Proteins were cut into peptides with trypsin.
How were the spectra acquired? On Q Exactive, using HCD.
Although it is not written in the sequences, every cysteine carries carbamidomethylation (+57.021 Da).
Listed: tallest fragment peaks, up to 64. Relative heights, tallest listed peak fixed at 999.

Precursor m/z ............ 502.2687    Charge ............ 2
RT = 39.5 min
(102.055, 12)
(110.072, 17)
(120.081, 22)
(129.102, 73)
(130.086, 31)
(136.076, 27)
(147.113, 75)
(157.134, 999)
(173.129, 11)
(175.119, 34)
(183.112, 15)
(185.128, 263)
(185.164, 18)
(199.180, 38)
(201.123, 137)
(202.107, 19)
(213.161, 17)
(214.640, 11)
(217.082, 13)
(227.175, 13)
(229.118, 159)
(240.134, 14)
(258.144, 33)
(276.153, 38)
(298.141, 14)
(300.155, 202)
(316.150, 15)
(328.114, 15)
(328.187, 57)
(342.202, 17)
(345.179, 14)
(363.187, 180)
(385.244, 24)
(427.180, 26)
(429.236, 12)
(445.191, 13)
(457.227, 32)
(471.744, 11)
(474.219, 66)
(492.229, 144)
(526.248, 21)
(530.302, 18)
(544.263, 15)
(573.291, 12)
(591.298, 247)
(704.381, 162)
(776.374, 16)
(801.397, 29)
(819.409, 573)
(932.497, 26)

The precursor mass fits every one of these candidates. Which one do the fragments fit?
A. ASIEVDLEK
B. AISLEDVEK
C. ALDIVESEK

ALDIVESEK, labeled C. Matches among the b and y ions: 3 for A, 6 for B and 10 for C.

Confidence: 0.99
Peaks accounted for: imm E 102.055; y1-H2O 129.102; y1-NH3 130.086; y1 147.113; a2 157.134; b2 185.128; int IV-CO 185.164; int LD-CO 201.123; int IV 213.161; int ES 217.082; int LD 229.118; y2-H2O 258.144; y2 276.153; int VES-H2O 298.141; b3 300.155; int VES 316.150; int DIV 328.187; int LDI 342.202; y3-H2O 345.179; y3 363.187; int IVES 429.236; int VESE 445.191; int DIVE 457.227; y4-H2O 474.219; y4 492.229; y5-H2O 573.291; y5 591.298; y6 704.381; y7-H2O 801.397; y7 819.409; y8 932.497